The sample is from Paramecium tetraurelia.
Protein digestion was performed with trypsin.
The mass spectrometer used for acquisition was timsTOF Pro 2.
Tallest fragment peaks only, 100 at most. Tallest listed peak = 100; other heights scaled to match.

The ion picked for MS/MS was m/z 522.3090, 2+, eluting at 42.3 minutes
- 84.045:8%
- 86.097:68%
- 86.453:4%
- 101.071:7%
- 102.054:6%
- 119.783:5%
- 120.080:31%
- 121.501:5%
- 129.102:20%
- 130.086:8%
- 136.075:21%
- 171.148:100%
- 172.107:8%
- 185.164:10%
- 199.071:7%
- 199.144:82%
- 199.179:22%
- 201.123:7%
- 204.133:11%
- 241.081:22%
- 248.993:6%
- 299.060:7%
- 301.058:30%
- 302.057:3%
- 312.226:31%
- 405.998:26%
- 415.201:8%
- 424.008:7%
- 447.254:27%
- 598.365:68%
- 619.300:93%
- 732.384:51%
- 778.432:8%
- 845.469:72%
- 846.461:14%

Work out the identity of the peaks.
86.097	imm(L/I)
129.102	y1-H2O
130.086	y1-NH3
171.148	a2
199.144	b2
204.133	y2
312.226	b3
447.254	y5
619.300	y7
732.384	y8
845.469	y9

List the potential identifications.
VVLLGDSGVGK
Assignment confidence: fairly high, 95%

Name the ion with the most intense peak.
m/z 171.148 corresponds to a2, i.e. the first 2 residues (VV), charge 1+, minus CO.

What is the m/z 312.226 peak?
mz=312.226; ion=b3; description=the first 3 residues (VVL), charge 1+

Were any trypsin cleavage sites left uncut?
No missed cleavages.